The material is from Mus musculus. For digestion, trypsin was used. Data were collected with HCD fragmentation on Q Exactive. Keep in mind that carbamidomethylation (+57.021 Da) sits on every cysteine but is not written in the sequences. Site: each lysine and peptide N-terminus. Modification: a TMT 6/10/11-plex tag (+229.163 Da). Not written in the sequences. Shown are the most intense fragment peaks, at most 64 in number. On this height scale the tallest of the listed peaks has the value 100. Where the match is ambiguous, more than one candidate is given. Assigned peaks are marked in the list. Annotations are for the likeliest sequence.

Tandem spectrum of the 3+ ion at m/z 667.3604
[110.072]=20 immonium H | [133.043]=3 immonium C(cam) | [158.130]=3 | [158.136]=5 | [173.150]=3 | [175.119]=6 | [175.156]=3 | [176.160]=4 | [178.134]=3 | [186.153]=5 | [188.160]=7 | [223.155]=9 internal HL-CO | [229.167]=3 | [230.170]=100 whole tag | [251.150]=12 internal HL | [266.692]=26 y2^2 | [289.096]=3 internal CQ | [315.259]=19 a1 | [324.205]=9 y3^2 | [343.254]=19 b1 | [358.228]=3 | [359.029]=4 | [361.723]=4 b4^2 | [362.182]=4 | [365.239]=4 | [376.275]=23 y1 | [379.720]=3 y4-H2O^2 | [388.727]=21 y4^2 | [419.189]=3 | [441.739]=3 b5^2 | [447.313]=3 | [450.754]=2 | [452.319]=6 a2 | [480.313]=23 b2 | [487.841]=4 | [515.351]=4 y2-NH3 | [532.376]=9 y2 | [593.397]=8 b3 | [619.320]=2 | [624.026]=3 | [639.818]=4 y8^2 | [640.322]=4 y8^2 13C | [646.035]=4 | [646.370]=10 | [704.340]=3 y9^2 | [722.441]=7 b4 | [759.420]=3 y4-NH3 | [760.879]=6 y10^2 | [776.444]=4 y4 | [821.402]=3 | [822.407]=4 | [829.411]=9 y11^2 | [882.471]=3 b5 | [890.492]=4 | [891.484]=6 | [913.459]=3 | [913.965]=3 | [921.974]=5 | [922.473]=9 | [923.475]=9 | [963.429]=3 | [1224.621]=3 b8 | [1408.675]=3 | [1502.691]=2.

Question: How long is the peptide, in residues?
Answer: Peptide length = 12 residues.

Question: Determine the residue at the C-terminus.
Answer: Lysine (K).

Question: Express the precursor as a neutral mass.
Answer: The calculation (m/z − 1.00728) × 3 returns 1999.059 Da.

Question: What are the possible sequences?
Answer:
1. IHLECQVDEDRK, probability 99%

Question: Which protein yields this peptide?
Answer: Titin (Ttn, A2ASS6), residues 4549 to 4560.

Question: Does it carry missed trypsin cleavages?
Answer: Number missed: 1, directly after R11.